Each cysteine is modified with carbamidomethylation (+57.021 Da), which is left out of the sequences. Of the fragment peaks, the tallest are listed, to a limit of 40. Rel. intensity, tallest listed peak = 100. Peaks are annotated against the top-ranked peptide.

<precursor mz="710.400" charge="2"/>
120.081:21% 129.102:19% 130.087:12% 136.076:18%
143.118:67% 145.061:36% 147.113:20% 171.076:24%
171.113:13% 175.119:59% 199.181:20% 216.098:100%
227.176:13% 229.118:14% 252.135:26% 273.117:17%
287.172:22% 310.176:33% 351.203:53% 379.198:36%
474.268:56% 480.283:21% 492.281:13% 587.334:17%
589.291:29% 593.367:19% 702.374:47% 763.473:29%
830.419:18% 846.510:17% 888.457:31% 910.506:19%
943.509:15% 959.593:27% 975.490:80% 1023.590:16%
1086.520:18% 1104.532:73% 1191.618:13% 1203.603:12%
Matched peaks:
y1 +K 147.113
y2 +Y 310.176
y4 +GI 480.283
y5 +L 593.367
y7 +GI 763.473
y8 +M(+15.99) 910.506
y9 +L 1023.590
y1-H2O 129.102
y1-NH3 130.087
y8-CH4SO 846.510
y9-CH4SO 959.593
b4-H2O 379.198
b5-H2O 492.281
imm(Y) 136.076
Candidate: EPAVLM(+15.99)GILGIYK
Confidence: high, 99%
Lower-ranked matches: none
Mods: oxidation on M6 | Matched intensity: 25% | Bonds covered: 7 of 12 | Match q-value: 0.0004 | Residues the ladder does not order: E1-V4, G7-I8, G10-I11

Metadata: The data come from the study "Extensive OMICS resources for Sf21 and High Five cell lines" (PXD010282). The study covers Spodoptera frugiperda and Trichoplusia ni. Sample conditions: strain: Sf21; material: cells; extract: tryptic peptides, high pH reversed-phase prefractionated; method: MaxQuant Andromeda peak list, HCD FTMS. Digestion was done with trypsin. Fragments with a clear isotope pattern were recalculated as singly charged ions.